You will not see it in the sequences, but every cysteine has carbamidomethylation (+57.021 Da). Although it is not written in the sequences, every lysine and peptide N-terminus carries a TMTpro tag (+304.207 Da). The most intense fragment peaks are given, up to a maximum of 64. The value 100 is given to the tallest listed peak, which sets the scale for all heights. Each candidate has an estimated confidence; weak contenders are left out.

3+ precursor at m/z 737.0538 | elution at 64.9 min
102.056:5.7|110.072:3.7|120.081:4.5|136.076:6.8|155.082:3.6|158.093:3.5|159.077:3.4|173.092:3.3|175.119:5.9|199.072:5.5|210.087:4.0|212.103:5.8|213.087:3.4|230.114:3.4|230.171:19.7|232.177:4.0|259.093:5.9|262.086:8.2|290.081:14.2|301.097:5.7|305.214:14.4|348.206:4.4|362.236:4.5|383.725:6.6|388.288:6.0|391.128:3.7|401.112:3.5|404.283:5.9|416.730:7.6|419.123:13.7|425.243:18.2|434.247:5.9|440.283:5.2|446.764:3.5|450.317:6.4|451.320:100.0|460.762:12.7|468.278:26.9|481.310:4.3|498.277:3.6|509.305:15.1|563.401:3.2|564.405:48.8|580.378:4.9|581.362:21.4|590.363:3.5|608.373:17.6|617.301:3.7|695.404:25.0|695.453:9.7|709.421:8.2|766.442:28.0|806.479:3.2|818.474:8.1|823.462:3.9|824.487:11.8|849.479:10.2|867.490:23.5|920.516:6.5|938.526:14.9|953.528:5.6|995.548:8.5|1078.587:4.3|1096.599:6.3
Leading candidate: YLNATAGTCEEMIK (prob. 50%); YLNATAGTCEEMLK (prob. 50%)
Leucine and isoleucine cannot be told apart here.
Precursor neutral mass: 2208.140 Da
Interpreted peaks (first sequence): 451.320 y1; 564.405 y2; 824.487 y4; 953.528 y5; 468.278 b1; 581.362 b2; 695.404 b3; 766.442 b4; 867.490 b5; 938.526 b6; 995.548 b7; 1096.599 b8; 806.479 y4-H2O; 849.479 b5-H2O; 920.516 b6-H2O; 1078.587 b8-H2O; 440.283 a1; 155.082 AT-H2O internal; 159.077 GT internal; 173.092 AT internal; 212.103 TAG-H2O internal; 230.114 TAG internal; 259.093 EE internal; 262.086 TC internal; 290.081 CE internal; 391.128 TCE internal; 401.112 CEE-H2O internal; 419.123 CEE internal; 102.056 imm(E); 136.076 imm(Y); 305.214 intact tag

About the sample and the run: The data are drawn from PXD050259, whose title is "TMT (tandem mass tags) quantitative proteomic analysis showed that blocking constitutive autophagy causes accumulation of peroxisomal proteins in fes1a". Origin (species): Arabidopsis thaliana. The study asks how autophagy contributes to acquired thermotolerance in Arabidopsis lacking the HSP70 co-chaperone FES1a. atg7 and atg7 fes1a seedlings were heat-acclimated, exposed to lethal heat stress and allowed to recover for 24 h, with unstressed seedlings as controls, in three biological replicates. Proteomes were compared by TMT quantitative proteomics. Sample conditions: material: seedlings; medium: MS solid medium. Proteolytic enzyme: trypsin. Instrument: Q Exactive HF, HCD.